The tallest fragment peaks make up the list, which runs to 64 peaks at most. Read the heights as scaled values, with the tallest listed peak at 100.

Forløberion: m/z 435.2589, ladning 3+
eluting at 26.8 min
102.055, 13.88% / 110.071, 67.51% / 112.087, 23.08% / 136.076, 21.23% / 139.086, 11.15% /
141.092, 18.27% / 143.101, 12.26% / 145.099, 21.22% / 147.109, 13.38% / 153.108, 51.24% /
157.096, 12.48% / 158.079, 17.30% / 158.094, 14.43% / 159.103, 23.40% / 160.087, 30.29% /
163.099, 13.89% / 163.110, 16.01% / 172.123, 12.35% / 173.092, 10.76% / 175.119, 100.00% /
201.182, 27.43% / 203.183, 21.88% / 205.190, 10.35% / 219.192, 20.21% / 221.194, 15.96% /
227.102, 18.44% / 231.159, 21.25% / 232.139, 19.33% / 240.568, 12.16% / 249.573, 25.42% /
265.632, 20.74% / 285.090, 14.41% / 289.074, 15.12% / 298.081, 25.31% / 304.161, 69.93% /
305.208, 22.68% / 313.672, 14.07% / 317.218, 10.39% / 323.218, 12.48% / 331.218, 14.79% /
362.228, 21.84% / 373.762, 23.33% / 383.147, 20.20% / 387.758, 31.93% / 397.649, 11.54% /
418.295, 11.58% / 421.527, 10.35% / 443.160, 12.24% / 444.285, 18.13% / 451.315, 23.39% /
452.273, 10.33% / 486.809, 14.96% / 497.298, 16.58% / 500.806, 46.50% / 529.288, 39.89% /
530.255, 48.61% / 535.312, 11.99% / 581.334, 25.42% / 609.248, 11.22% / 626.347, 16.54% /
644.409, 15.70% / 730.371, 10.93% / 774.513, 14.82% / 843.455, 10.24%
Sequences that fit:
1) (itraq8)-RLSLPEER: firm, 99%
Modified residues: an iTRAQ 8-plex tag on the N-terminus
Theoretical neutral mass: 1302.7563 Da
Explained intensity: 32%
Bond coverage: 6 of 7
From protein: RCC1-like domain-containing protein (C7M84_020022, A0A423SDC0)
Location: 68-75
Residues the ladder does not order: P5-E6
Assignments:
102.055, 13.88% = imm E / 110.071, 67.51% = unknown / 112.087, 23.08% = imm R-NH3 / 136.076, 21.23% = unknown / 139.086, 11.15% = unknown /
141.092, 18.27% = unknown / 143.101, 12.26% = unknown / 145.099, 21.22% = unknown / 147.109, 13.38% = unknown / 153.108, 51.24% = unknown /
157.096, 12.48% = unknown / 158.079, 17.30% = unknown / 158.094, 14.43% = y1-NH3 / 159.103, 23.40% = unknown / 160.087, 30.29% = unknown /
163.099, 13.89% = unknown / 163.110, 16.01% = unknown / 172.123, 12.35% = unknown / 173.092, 10.76% = unknown / 175.119, 100.00% = y1 /
201.182, 27.43% = unknown / 203.183, 21.88% = unknown / 205.190, 10.35% = unknown / 219.192, 20.21% = unknown / 221.194, 15.96% = unknown /
227.102, 18.44% = unknown / 231.159, 21.25% = b1++ / 232.139, 19.33% = unknown / 240.568, 12.16% = unknown / 249.573, 25.42% = unknown /
265.632, 20.74% = y4++ / 285.090, 14.41% = unknown / 289.074, 15.12% = unknown / 298.081, 25.31% = unknown / 304.161, 69.93% = y2 /
305.208, 22.68% = unknown / 313.672, 14.07% = unknown / 317.218, 10.39% = unknown / 323.218, 12.48% = unknown / 331.218, 14.79% = b3++ /
362.228, 21.84% = unknown / 373.762, 23.33% = unknown / 383.147, 20.20% = unknown / 387.758, 31.93% = b4++ / 397.649, 11.54% = unknown /
418.295, 11.58% = unknown / 421.527, 10.35% = unknown / 443.160, 12.24% = unknown / 444.285, 18.13% = unknown / 451.315, 23.39% = unknown /
452.273, 10.33% = unknown / 486.809, 14.96% = unknown / 497.298, 16.58% = unknown / 500.806, 46.50% = b6++ / 529.288, 39.89% = unknown /
530.255, 48.61% = y4 / 535.312, 11.99% = unknown / 581.334, 25.42% = unknown / 609.248, 11.22% = unknown / 626.347, 16.54% = unknown /
644.409, 15.70% = unknown / 730.371, 10.93% = y6 / 774.513, 14.82% = b4 / 843.455, 10.24% = y7

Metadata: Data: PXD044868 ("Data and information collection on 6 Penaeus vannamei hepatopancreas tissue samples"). Taxonomy: Penaeus vannamei. Shrimp (Penaeus vannamei) were injected with dsRNA against interferon regulatory factor (PvIRF) or control EGFP dsRNA, then infected with white spot syndrome virus 12 h later. Hepatopancreas was collected 12 h after infection, pooled into three subgroups per group, and profiled by iTRAQ quantitative proteomics. The digest was prepared with trypsin. The instrument used was Q Exactive HF.